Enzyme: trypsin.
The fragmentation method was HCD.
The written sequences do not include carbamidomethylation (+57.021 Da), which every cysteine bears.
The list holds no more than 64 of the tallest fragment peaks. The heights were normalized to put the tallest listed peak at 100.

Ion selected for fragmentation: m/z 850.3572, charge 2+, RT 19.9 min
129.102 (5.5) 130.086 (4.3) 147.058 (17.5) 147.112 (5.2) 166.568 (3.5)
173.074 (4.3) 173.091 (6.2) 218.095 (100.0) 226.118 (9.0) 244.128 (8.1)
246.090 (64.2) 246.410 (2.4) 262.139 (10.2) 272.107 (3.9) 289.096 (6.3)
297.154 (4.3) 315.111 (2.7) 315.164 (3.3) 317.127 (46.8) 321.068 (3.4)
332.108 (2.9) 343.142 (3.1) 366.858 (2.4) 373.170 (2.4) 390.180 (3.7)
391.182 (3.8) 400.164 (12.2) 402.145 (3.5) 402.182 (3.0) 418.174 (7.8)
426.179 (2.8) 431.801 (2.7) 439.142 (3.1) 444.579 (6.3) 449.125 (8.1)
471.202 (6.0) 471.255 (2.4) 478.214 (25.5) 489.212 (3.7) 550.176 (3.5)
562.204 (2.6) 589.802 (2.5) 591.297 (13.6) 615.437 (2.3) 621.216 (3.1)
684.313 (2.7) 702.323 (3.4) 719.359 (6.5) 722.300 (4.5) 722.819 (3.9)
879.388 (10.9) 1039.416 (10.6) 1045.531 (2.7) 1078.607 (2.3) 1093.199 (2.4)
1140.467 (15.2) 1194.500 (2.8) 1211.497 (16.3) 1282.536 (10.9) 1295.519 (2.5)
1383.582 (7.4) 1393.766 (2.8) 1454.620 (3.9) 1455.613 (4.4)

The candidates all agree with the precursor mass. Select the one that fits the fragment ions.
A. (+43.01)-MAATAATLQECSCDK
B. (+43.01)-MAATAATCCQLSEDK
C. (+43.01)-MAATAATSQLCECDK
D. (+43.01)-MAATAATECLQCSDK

B
Count the b and y ions that match: 12 for A, 17 for B, 12 for C and 12 for D.

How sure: very high
Assignments:
y1+ 147.112
y2+ 262.139
y3+ 391.182
y4+ 478.214
y5+ 591.297
y6+ 719.359
y7+ 879.388
y8+ 1039.416
y9+ 1140.467
y10+ 1211.497
y11+ 1282.536
y12+ 1383.582
y13+ 1454.620
b2+ 246.090
b3+ 317.127
b4+ 418.174
b5+ 489.212
y1-H2O+ 129.102
y1-NH3+ 130.086
y2-H2O+ 244.128
y3-H2O+ 373.170
y6-NH3+ 702.323
b4-H2O+ 400.164
b5-H2O+ 471.202
a1+ 147.058
a2+ 218.095
a4+ 390.180
int AT 173.091
int CQ 289.096
int AATA 315.164
int CC 321.068
int SED 332.108
int CQL 402.182
int CCQ 449.125
int TCCQ 550.176
y13+ 13C 1455.613